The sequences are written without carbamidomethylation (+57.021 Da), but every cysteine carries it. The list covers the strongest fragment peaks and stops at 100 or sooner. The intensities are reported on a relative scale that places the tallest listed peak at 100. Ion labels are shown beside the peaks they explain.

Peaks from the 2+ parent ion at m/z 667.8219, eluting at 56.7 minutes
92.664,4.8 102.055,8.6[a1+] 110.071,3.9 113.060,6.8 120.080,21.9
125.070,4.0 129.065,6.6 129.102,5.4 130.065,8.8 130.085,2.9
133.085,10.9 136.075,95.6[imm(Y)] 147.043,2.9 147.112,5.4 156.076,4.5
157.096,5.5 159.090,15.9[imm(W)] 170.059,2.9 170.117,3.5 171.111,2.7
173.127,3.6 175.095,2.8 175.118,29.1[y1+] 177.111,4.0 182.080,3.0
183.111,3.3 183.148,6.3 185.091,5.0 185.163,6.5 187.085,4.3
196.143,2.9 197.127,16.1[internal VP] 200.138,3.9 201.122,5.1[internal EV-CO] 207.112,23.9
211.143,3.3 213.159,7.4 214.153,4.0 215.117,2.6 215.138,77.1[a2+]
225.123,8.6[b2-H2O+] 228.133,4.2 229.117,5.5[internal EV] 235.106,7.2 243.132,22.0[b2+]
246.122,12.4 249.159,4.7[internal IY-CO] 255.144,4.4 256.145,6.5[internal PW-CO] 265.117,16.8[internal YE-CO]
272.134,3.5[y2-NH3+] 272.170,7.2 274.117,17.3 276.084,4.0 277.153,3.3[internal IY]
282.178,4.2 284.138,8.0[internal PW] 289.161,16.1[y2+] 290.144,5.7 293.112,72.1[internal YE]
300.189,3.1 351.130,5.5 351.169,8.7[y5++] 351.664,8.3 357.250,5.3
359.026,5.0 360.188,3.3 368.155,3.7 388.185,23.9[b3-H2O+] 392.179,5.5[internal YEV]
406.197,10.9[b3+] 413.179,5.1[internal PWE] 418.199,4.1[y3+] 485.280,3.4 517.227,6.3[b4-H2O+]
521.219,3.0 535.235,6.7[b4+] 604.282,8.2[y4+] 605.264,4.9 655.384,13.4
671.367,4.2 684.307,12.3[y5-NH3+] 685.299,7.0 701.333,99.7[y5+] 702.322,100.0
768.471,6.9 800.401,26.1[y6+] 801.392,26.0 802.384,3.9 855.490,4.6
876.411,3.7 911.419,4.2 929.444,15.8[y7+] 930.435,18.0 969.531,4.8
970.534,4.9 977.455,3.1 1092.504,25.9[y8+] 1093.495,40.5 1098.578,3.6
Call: EIYEVPWENR [0.99]
Modifications: none; Protein: Cystatin-SN (CST1, P01037); Protein's organism: Homo sapiens

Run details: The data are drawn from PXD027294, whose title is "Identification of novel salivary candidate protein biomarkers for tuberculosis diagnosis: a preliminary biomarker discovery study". In terms of species, the sample is from Homo sapiens. Enzymatic digestion was performed using trypsin. Measured on Q Exactive (HCD).